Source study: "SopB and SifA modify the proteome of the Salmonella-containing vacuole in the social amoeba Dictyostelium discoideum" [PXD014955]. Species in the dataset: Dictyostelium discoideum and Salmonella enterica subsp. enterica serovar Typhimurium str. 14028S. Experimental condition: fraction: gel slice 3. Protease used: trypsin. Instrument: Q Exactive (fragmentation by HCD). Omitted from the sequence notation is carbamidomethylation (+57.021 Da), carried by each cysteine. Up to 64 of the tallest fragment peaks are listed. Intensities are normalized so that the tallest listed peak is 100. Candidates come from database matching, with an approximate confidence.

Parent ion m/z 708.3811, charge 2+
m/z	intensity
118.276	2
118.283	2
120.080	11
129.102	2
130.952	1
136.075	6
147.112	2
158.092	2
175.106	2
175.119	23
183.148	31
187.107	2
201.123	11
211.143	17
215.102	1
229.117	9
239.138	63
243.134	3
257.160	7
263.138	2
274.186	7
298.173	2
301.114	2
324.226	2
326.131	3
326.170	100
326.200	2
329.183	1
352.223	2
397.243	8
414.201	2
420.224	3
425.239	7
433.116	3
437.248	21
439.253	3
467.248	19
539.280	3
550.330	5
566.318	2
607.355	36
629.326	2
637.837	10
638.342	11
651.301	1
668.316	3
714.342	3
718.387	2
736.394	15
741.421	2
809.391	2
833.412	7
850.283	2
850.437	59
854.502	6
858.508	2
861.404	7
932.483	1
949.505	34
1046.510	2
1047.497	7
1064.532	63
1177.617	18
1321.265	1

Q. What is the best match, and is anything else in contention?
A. (fo)-IPLDVNEGIYVR [90%]

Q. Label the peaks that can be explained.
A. {"136.075": "immonium Y", "158.092": "y1-NH3", "175.119": "y1", "187.107": "internal-DV-CO", "201.123": "internal-LD-CO", "211.143": "a2", "215.102": "internal-DV", "229.117": "internal-LD", "239.138": "b2", "257.160": "y2-NH3", "263.138": "internal-YV", "274.186": "y2", "301.114": "internal-NEG", "324.226": "a3", "326.170": "internal-PLD", "352.223": "b3", "420.224": "y3-NH3", "425.239": "internal-PLDV", "437.248": "y3", "439.253": "a4", "467.248": "b4", "539.280": "internal-PLDVN", "550.330": "y4", "566.318": "b5", "607.355": "y5", "629.326": "y11-NH3++", "637.837": "y11++", "638.342": "y11++ 13C", "718.387": "y6-H2O", "736.394": "y6", "833.412": "y7-NH3", "850.437": "y7", "932.483": "y8-NH3", "949.505": "y8", "1047.497": "y9-NH3", "1064.532": "y9", "1177.617": "y10"}

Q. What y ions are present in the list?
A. y1, y2, y3, y4, y5, y6, y7, y8, y9, y10 and y11.